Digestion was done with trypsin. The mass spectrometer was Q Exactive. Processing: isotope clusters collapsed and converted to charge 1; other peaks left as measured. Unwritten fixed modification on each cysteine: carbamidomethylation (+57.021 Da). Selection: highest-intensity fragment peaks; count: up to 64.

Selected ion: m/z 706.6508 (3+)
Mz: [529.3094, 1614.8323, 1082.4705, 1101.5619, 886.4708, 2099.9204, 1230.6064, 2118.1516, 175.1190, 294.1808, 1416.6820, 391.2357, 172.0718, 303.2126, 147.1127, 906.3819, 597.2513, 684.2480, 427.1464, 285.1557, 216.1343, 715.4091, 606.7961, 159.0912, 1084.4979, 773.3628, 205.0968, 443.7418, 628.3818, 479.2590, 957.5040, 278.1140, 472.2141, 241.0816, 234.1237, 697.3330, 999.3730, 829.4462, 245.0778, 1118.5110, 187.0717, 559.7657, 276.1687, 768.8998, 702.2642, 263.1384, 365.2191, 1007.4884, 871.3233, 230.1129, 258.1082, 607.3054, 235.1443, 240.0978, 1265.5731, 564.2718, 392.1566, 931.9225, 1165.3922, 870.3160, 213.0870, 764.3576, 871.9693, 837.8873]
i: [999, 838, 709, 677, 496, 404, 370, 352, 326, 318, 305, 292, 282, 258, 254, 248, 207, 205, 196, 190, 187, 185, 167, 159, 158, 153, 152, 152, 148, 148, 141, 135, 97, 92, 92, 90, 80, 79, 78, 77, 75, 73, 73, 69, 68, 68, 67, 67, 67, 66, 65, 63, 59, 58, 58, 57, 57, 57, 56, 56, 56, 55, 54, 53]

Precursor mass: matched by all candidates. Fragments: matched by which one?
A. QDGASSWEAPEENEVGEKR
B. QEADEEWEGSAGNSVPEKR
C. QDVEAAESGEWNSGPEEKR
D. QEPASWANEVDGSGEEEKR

B, that is, QEADEEWEGSAGNSVPEKR.

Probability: 0.99
Interpreted peaks: 159.09 is imm W, 172.07 is internal-GN, 175.12 is y1+, 187.07 is internal-AD, 230.11 is a2+, 240.10 is b2-H2O+, 241.08 is b2-NH3+, 245.08 is internal-DE, 258.11 is b2+, 303.21 is y2+, 427.15 is b4-NH3+, 443.74 is y8++, 479.26 is y9++, 529.31 is y4+, 606.80 is y12-H2O++, 628.38 is y5+, 684.25 is b6-H2O+, 702.26 is b6+, 715.41 is y6+, 764.36 is y14-H2O++, 773.36 is y14++, 829.45 is y7+, 837.89 is y15++, 870.32 is b7-H2O+, 871.32 is b7-NH3+, 886.47 is y8+, 957.50 is y9+, 999.37 is b8-H2O+, 1101.56 is y11+, 1230.61 is y12+, 1416.68 is y13+